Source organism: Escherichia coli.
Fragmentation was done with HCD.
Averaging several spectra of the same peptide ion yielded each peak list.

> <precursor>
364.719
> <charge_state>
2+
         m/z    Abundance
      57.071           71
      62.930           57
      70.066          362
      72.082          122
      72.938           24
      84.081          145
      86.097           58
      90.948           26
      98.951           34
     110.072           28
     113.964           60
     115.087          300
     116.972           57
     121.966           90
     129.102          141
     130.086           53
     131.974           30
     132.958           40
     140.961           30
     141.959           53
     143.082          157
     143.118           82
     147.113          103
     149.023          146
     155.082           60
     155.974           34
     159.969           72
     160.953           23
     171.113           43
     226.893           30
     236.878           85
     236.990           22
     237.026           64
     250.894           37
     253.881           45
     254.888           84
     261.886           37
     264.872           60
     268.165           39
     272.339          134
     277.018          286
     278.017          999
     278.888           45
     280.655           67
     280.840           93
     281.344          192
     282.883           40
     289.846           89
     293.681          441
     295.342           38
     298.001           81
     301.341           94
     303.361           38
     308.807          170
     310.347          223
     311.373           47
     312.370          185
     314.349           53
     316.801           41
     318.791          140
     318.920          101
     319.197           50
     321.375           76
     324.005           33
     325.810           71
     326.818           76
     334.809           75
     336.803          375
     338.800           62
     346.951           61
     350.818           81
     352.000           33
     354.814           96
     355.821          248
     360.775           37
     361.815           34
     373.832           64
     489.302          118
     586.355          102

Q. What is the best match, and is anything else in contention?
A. AAPGITAK
Probability: 0.99

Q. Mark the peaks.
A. 70.066 [imm(P)], 84.081 [imm(K-NH3)], 86.097 [imm(L/I)], 115.087 [a2], 129.102 [y1-H2O], 130.086 [y1-NH3], 143.082 [b2], 147.113 [y1], 268.165 [internal-PGI], 293.681 [y6++], 319.197 [y3], 489.302 [y5], 586.355 [y6]

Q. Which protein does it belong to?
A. 3-isopropylmalate dehydratase large subunit (leuC, P0A6A6), residues 174 to 181.

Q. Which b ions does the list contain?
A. b2.